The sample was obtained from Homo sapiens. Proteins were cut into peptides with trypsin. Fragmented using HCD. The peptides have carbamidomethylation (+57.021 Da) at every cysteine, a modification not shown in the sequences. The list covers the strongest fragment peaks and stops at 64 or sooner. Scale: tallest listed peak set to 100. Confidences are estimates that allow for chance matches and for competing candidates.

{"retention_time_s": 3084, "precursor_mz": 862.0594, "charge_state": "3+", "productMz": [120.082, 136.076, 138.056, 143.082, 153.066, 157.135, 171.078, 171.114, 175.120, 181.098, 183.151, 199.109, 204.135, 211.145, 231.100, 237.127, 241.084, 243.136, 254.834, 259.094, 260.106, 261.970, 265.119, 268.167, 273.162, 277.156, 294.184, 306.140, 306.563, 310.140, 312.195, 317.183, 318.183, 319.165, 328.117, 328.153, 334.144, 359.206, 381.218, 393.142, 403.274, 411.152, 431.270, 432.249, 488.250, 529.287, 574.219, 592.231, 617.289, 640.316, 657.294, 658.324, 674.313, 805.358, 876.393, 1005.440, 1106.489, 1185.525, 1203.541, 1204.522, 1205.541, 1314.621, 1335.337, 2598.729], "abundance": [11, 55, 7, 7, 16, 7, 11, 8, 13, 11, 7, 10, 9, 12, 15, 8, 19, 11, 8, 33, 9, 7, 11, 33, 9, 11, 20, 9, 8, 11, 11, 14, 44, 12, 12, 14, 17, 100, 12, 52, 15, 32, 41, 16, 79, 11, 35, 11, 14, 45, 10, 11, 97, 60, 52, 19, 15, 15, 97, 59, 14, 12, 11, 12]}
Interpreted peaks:
175.120  y1 +R
359.206  y3 +PS
488.250  y4 +E
617.289  y5 +E
674.313  y6 +G
805.358  y7 +M
876.393  y8 +A
1005.440  y9 +E
1106.489  y10 +T
1203.541  y11 +P
259.094  b2 +EE
657.294  y6-NH3
1185.525  y11-H2O
241.084  b2-H2O
328.117  b3-H2O
592.231  b5-H2O
231.100  a2
171.114  int PT-CO
181.098  int PT-H2O
183.151  int LP-CO
199.109  int PT
211.145  int LP
237.127  int TY-CO
265.119  int TY
277.156  int YL
294.184  int PLT-H2O
310.140  int PTE-H2O
312.195  int PLT
328.153  int PTE
658.324  int PLTSMQ
136.076  immonium Y
Call: EESTYLPLTSMQPTEAMGEEPSR isolated at M+1
Confidence in the match: likely
Competing matches: EESTYLPLTSMQ(deam)PTEAMGEEPSR (unlikely)
Species: Homo sapiens